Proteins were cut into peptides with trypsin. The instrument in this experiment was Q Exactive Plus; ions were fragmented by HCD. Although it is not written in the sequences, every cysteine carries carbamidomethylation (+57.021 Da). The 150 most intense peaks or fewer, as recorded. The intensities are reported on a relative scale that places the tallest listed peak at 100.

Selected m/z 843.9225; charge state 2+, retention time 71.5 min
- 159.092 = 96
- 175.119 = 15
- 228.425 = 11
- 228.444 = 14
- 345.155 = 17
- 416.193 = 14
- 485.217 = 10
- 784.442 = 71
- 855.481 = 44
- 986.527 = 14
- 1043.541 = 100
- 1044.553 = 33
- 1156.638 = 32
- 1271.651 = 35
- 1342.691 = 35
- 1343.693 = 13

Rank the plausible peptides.
TGWADLGMAPWLAAAR
Match probability: 99%

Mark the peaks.
m/z 175.119: y1+
m/z 784.442: y7+
m/z 855.481: y8+
m/z 986.527: y9+
m/z 1043.541: y10+
m/z 1156.638: y11+
m/z 1271.651: y12+
m/z 1342.691: y13+
m/z 345.155: b3+
m/z 416.193: b4+
m/z 159.092: Imm-W
m/z 1044.553: y10+ isotope
m/z 1343.693: y13+ isotope

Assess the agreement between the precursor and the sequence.
The error is -2.6 ppm relative to the theoretical m/z of 843.9247.

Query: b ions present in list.
b3 and b4.

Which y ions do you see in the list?
y1, y7, y8, y9, y10, y11, y12 and y13.

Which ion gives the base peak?
The signal at m/z 1043.541 corresponds to y10+, namely the last 10 residues (GMAPWLAAAR), charge 1+.